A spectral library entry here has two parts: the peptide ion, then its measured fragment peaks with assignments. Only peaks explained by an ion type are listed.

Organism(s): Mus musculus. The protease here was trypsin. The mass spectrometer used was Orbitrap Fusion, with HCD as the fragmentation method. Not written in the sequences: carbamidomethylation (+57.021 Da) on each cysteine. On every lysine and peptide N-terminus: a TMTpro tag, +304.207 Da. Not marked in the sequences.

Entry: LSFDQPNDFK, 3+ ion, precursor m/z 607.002
(101.071, 7) Q immonium
(120.081, 39) F immonium
(184.108, 5) internal PN-CO
(207.113, 5) internal SF-CO
(212.103, 21) internal PN
(230.077, 4) internal ND
(235.108, 5) internal SF
(244.093, 4) internal DQ
(263.103, 10) internal FD
(299.698, 4) y2²⁺
(305.215, 22) intact tag
(327.130, 25) internal PND
(350.135, 8) internal SFD
(390.305, 17) a1
(418.300, 51) b1
(451.321, 100) y1
(454.246, 4) y5-NH3²⁺
(462.760, 17) y5²⁺
(487.321, 17) b2-H2O
(505.332, 54) b2
(598.390, 49) y2
(624.405, 11) a3
(634.389, 9) b3-H2O
(652.401, 24) b3
(713.417, 37) y3
(767.428, 81) b4
(810.437, 5) y4-NH3
(827.460, 22) y4
(867.491, 12) a5
(877.472, 4) b5-H2O
(895.487, 47) b5
(907.490, 4) y5-NH3
(924.513, 14) y5
How sure: 0.99

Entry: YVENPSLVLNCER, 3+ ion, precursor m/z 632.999
(102.055, 10) E immonium
(136.076, 5) Y immonium
(157.097, 11) internal PS-CO
(167.082, 25) internal PS-H2O
(175.119, 20) y1
(185.092, 11) internal PS
(185.165, 7) internal LV-CO
(213.160, 4) internal LV
(226.082, 9) internal EN-H2O
(244.093, 6) internal EN
(280.166, 7) internal PSL-H2O
(298.176, 8) internal PSL
(305.215, 11) intact tag
(440.284, 15) a1
(447.167, 10) y3-NH3
(464.193, 11) y3
(468.279, 71) b1
(539.354, 8) a2
(561.209, 14) y4-NH3
(567.348, 64) b2
(578.236, 45) y4
(668.396, 13) a3
(674.293, 8) y5-NH3
(691.320, 95) y5
(696.391, 79) b3
(782.439, 11) a4
(790.389, 86) y6
(793.408, 10) b4-NH3
(810.434, 100) b4
(903.474, 57) y7
(976.508, 24) b6-H2O
(990.505, 33) y8
(994.522, 10) b6
(1069.550, 4) y9-H2O
(1087.559, 19) y9
How sure: 0.99